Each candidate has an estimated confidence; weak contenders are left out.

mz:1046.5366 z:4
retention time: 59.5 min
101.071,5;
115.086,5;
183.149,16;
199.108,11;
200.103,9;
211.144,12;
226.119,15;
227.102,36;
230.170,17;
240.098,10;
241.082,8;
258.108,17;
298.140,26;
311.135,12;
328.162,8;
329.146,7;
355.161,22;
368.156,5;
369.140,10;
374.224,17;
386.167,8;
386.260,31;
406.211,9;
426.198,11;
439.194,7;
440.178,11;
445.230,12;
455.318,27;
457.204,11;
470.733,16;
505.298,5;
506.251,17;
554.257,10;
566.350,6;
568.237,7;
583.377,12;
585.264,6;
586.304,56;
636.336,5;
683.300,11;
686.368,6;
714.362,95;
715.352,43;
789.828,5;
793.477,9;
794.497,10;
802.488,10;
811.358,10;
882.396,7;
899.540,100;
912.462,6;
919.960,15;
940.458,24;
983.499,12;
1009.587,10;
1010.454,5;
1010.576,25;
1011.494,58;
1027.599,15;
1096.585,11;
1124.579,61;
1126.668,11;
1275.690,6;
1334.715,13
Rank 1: (tmt)-GSPDQPQ(deam)ALPLPEQAQEQAQEQAQEQVQPK(tmt)PLES
Estimated confidence: fair
Lower-ranked matches: (tmt)-GSPDQ(deam)PQALPLPEQAQEQAQEQAQEQVQPK(tmt)PLES (speculative)
The site of the modification is ambiguous.
Protein match: Apolipoprotein A-IV (Apoa4, P06728)
Residues: 362-395
Species: Mus musculus
Neutral mass: 4182.117 Da
Explained peaks (best match):
101.071,5 Q immonium;
115.086,5 ?;
183.149,16 LP-CO internal;
199.108,11 PQ(deam)-CO internal;
200.103,9 QA internal;
211.144,12 LP internal;
226.119,15 QP internal;
227.102,36 PQ(deam) internal;
230.170,17 tag ion;
240.098,10 EQ-H2O internal;
241.082,8 ?;
258.108,17 EQ internal;
298.140,26 PQ(deam)A internal;
311.135,12 EQA-H2O internal;
328.162,8 QAQ internal;
329.146,7 EQA internal;
355.161,22 QPQ(deam) internal;
368.156,5 QEQ-H2O internal;
369.140,10 ?;
374.224,17 b2;
386.167,8 QEQ internal;
386.260,31 ?;
406.211,9 ?;
426.198,11 QPQ(deam)A internal;
439.194,7 ?;
440.178,11 ?;
445.230,12 y4;
455.318,27 PK(tmt) internal;
457.204,11 EQAQ internal;
470.733,16 ?;
505.298,5 y7-H2O++;
506.251,17 ?;
554.257,10 PEQAQ internal;
566.350,6 ?;
568.237,7 ?;
583.377,12 QPK(tmt) internal;
585.264,6 ?;
586.304,56 b4;
636.336,5 PLPEQA internal;
683.300,11 PEQAQE internal;
686.368,6 a5;
714.362,95 b5;
715.352,43 ?;
789.828,5 ?;
793.477,9 ?;
794.497,10 PK(tmt)PLE internal;
802.488,10 y5;
811.358,10 ?;
882.396,7 ?;
899.540,100 y6;
912.462,6 a7;
919.960,15 ?;
940.458,24 b7;
983.499,12 a8;
1009.587,10 y7-H2O;
1010.454,5 ?;
1010.576,25 y7-NH3;
1011.494,58 b8;
1027.599,15 y7;
1096.585,11 a9;
1124.579,61 b9;
1126.668,11 y8;
1275.690,6 ?;
1334.715,13 b11

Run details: Source organism: Mus musculus. The sample: strain: C57BL/6J; material: quadriceps muscle; extract: TiO2 phosphopeptide enrichment (acetyl-lysine flow-through); sex: male; mixed groups: young, aged, aged + Corylin, pooled reference. Enzymatic digestion was performed using trypsin. Analysis was carried out on Orbitrap Fusion Lumos.